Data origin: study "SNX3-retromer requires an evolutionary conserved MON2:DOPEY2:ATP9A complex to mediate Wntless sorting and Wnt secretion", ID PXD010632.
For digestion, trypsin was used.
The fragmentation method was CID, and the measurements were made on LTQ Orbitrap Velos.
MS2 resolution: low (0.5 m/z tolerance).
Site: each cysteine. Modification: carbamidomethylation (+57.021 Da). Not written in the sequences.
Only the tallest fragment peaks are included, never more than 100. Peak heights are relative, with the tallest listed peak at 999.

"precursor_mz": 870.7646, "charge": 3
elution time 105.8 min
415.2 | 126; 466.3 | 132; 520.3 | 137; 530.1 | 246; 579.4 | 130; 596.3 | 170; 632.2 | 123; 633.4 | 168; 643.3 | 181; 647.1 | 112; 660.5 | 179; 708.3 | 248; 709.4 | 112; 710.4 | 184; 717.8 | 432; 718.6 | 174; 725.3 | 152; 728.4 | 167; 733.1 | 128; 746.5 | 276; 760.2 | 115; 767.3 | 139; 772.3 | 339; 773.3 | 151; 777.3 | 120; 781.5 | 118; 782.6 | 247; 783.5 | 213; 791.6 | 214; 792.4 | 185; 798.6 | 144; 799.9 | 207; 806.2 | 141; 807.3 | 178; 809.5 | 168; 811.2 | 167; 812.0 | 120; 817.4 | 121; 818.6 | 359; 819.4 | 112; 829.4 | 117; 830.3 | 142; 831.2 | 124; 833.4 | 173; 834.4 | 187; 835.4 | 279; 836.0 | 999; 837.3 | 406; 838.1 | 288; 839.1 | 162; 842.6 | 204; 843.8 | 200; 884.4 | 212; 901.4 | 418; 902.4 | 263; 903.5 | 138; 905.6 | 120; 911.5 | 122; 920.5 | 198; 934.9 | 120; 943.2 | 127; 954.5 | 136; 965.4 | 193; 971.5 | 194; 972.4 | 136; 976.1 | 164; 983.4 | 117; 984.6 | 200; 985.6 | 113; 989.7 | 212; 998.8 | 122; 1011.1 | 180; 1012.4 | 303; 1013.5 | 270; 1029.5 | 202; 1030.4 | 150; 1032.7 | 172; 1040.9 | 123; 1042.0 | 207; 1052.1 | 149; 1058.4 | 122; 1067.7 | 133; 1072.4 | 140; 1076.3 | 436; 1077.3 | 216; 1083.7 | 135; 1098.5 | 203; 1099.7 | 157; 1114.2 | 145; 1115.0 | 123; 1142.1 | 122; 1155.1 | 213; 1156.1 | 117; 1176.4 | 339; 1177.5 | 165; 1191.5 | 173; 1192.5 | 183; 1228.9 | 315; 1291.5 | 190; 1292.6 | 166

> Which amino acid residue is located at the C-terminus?
Lysine, symbol K.

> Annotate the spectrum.
y(3)	415.2
y(4)	530.1
y(5)	643.3
y(6)	772.3
y(7)	901.4
y(8)	1029.5
y(9)	1176.4
y(10)	1291.5
y(11)++	710.4
b(4)	520.3
b(5)	633.4
b(6)	746.5
b(10)	1191.5
b(10)++	596.3
b(11)++	660.5
b(12)++	717.8
b(13)++	791.6
b(16)++	984.6
b(17)++	1040.9
b(18)++	1098.5
b(20)++	1228.9
y(8)-NH3	1012.4
b(8)-H2O	971.5
y(16)++ or b(8)	989.7
b(19)++ or y(19)-H2O++	1155.1
y(6) isotope	773.3
y(7) isotope	902.4
b(8)-H2O isotope	972.4
y(8) isotope	1030.4
y(9) isotope	1177.5
y(10) isotope	1292.6

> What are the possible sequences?
1. K(+8)FVHLLDQSDQDFQEELDLM(ox)K(+8) | very high, 99%